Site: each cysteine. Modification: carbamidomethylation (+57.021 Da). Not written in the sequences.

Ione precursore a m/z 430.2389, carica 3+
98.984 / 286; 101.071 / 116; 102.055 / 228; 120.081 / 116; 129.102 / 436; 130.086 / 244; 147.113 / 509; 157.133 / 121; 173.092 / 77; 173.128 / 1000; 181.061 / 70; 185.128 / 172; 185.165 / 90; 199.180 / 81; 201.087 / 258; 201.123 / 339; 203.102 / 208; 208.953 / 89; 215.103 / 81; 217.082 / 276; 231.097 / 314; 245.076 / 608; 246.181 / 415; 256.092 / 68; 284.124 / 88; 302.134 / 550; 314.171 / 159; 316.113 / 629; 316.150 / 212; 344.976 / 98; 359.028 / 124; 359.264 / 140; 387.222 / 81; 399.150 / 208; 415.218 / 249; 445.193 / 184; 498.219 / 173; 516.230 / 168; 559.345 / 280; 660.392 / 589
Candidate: TVDEAITEALVK
Conf.: almost certain
Alternative assignments: n/a
Modifications: none
Precursor mass error: +2.1 ppm
Explained intensity: 86%
Bonds covered: 9 of 11
Species: Roseburia intestinalis
Measured neutral mass: 1287.695 Da
What each peak is:
ion	m/z
y1+ +K	147.113
y2+ +V	246.181
y3+ +L	359.264
y5+ +EA	559.345
y6+ +T	660.392
b2+ +TV	201.123
b3+ +D	316.150
b4+ +E	445.193
b5+ +A	516.230
y1-H2O+	129.102
y1-NH3+	130.086
b5-H2O+	498.219
a2+	173.128
int(AI-CO)	157.133
int(EA-CO)	173.092
int(AI)	185.128
int(EA)	201.087
int(TE-CO)	203.102
int(VD)	215.103
int(DE-CO)	217.082
int(TE)	231.097
int(DE)	245.076
int(TEA-H2O)	284.124
int(TEA)	302.134
int(EAI)	314.171
int(DEA)	316.113
int(EAIT)	415.218
Imm-E	102.055

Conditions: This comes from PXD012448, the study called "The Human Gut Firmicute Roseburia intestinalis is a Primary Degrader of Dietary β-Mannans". Organism: Roseburia intestinalis L1-82. Mid-exponential cultures; bead-beating lysis, TCA precipitation, SDS-PAGE cut into five slices, in-gel tryptic digestion, C18 ZipTip desalting; nanoLC-MS/MS on Q Exactive; MaxQuant label-free quantification. Conditions of this sample: strain: L1-82; genome: PRJNA30005; medium: YCFA with 0.5% glucose; time: mid-exponential phase. Protease: trypsin. MS2 spectra: HCD, acquired on Q Exactive.